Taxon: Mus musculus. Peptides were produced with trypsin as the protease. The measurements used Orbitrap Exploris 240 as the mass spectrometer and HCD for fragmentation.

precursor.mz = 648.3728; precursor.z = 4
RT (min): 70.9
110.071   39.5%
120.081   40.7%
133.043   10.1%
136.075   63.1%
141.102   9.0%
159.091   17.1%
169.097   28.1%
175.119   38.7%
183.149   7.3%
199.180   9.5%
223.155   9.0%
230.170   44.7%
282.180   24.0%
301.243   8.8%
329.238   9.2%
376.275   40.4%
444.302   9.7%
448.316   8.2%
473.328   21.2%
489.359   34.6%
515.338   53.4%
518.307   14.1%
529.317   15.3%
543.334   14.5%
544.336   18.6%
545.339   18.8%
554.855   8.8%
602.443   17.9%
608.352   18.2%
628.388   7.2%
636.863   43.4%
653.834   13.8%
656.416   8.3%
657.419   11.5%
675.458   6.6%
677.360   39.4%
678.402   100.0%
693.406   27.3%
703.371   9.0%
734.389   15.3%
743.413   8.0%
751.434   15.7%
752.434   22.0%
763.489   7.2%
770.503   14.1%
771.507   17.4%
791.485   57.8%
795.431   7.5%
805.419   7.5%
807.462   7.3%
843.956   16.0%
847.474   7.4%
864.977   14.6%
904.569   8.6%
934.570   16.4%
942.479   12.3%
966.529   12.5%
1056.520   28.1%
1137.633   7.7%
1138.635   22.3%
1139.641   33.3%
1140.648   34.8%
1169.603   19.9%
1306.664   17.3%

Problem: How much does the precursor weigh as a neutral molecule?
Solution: Evaluating 4 × (m/z − 1.00728) gives 2589.462 Da.

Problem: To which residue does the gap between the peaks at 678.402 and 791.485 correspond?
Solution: Gap: 113.083 | Match: leucine or isoleucine (L/I) | Residue mass: 113.084

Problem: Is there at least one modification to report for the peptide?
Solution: Yes, it carries a TMT 6/10/11-plex tag on the N-terminus.

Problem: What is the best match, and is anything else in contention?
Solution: (tmt)-TLAYLLPAIVHINHQPYLER (confidence 99%)

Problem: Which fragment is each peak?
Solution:
ion	m/z
b4	678.402
Y immonium	136.075
b5	791.485
b3	515.338
tag ion	230.170
H immonium	110.071
y5	677.360
y1	175.119
y8	1056.520
internal-PA	169.097
internal-LPA	282.180
y9	1169.603
y10	1306.664
y14++	843.956
internal-PAIVH	518.307
y10++	653.834
y7	942.479
b2	444.302
y11++	703.371
internal-PA-CO	141.102
b6	904.569
y6	805.419
y13++	795.431
a5	763.489
Another precursor seems to contribute: (tmt)-LADVDK(tmt)DGLLDDEEFALANHLIK(tmt)/5 at m/z 649.16, with y1 376.275, y2 489.359, b3 529.317, y3 602.443, b4 628.388, b5 743.413